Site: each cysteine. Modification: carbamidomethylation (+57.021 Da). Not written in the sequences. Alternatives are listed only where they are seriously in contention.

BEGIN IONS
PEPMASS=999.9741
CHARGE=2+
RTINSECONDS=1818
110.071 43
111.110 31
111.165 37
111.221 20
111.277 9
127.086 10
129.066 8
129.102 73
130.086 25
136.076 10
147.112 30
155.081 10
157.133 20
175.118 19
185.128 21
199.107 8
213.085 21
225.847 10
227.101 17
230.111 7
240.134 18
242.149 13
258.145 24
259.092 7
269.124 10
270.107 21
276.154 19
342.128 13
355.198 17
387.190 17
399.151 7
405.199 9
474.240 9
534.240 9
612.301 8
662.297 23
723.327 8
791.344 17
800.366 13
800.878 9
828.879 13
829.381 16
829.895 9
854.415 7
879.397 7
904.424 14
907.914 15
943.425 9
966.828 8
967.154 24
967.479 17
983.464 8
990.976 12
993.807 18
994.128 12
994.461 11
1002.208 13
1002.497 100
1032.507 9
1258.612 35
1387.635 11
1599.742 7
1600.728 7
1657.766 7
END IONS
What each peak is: y1 +K (147.112) | y2 +E (276.154) | y3 +E (405.199) | y4 +E (534.240) | y6 +GA (662.297) | y7 +E (791.344) | y8 +L (904.424) | y9 +K (1032.507) | y11 +PE (1258.612) | y12 +E (1387.635) | y14 +PD (1599.742) | y14++ (800.366) | y15++ +G (828.879) | y16++ +T (879.397) | y17++ +G (907.914) | y18++ +A (943.425) | b2 +IA (185.128) | b3 +G (242.149) | b7 (612.301) | y1-H2O (129.102) | y1-NH3 (130.086) | y2-H2O (258.145) | y3-H2O (387.190) | b8-H2O (723.327) | a2 (157.133) | precursor-H2O++ (990.976) | internal-AGT (230.111) | internal-GPD (270.107) | internal-PDE (342.128) | internal-PEK (355.198) | internal-GPDE (399.151) | y15++ iso1 (829.381)
First choice: IAGTGPDEPEKLEGAEEEK, 0.99
Molecular formula: C84H135N21O35; Theoretical neutral mass: 1997.9429 Da; Mass error: -4.6 ppm; From protein: SWI/SNF complex subunit SMARCC1 (SMARCC1, Q92922); Protein's organism: Homo sapiens; Measured neutral mass: 1997.934 Da; Peptide ends: one end was not made by the enzyme; Order not shown by the fragments: P6-D7, P9-E10, G14-A15

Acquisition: The sample comes from Homo sapiens. Recorded for this sample: strain: Expi293F; material: purified recombinant PBAF complex bound to acetylated nucleosome; treatment: DSS cross-linking with ADP-BeF3. The digestion used trypsin. Fragmentation by HCD; spectra measured on Q Exactive.